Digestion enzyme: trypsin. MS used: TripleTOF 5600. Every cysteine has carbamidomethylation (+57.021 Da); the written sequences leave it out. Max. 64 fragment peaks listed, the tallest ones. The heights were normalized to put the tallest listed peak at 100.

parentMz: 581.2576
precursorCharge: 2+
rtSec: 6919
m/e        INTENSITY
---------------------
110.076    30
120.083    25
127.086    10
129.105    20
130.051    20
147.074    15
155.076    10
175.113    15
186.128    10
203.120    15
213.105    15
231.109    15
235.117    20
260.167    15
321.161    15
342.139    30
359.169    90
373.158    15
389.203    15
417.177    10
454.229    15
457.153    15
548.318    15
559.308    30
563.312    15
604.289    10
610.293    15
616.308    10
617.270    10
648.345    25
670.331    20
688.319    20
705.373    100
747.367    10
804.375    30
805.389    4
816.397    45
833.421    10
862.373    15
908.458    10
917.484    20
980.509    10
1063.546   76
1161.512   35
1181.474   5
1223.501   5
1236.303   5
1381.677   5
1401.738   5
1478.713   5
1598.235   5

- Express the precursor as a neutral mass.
  Applying (m/z − 1.00728) × 2 yields 1160.501 Da.

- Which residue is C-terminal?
  Q, glutamine.

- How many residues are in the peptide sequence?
  Length: 10 residues.

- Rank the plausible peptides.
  {"T(ph)FQGPPHGIQ": "secure"}

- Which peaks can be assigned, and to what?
  y7 = 705.373, b3-H3PO4 = 359.169, y8-NH3 = 816.397, parent = 1161.512, b8-H3PO4 = 804.375, imm F = 120.083, y6 = 648.345, y1-NH3 = 130.051, internal PH = 235.117, y1 = 147.074, b2-H3PO4 = 231.109, b3 = 457.153, b6-H3PO4 = 610.293, b7-H3PO4 = 747.367, y8 = 833.421, y9 = 980.509

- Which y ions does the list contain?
  y1, y6, y7, y8 and y9.

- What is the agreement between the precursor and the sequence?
  Theoretical m/z = 581.2581, thus error = -0.8 ppm.

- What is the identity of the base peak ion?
  m/z 705.373 is labelled y7, which refers to the last 7 residues (GPPHGIQ), charge 1+.

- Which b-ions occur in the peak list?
  b3.